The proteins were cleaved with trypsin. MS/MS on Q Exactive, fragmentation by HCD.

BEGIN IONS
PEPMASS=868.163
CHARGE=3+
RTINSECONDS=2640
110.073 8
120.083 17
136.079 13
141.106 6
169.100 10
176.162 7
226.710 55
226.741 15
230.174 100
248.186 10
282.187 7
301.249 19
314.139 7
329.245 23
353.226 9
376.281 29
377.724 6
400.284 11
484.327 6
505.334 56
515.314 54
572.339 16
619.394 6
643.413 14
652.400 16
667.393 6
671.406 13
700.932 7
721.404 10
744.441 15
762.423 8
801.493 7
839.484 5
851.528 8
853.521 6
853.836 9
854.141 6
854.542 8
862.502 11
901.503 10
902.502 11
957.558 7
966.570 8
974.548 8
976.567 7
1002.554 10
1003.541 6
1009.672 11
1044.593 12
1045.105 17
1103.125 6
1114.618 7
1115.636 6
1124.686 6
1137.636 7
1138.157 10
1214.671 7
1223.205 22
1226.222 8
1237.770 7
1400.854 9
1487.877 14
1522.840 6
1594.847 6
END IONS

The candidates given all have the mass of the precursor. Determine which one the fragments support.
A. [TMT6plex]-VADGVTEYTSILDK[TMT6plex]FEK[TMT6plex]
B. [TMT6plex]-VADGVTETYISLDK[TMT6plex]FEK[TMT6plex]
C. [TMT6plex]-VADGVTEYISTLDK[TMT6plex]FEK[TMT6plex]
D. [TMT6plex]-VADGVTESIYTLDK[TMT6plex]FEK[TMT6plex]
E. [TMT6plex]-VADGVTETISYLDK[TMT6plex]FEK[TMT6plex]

Candidate E.

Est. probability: 99%
Assigned peaks: 230.174 cleaved tag; 505.334 y2; 515.314 b3; 376.281 y1; 329.245 b1; 301.249 a1; 1045.105 y14 2+ 13C; 120.083 F immonium; 652.400 y3; 572.339 b4; 744.441 y8 2+; 1487.877 y8; 643.413 a5; 136.079 Y immonium; 671.406 b5; 1044.593 y14 2+; 1009.672 y4; 862.502 prec-NH3 3+; 400.284 b2; 902.502 b7 13C; 901.503 b7; 1002.554 b8; 1138.157 y16 2+ 13C; 1400.854 y7; 966.570 y12 2+; 851.528 y10 2+; 974.548 a8; 700.932 y7 2+; 1237.770 y6; 957.558 y12-H2O 2+; 1137.636 y16 2+; 1115.636 b9; 619.394 y6 2+; 1124.686 y5; 1003.541 b8 13C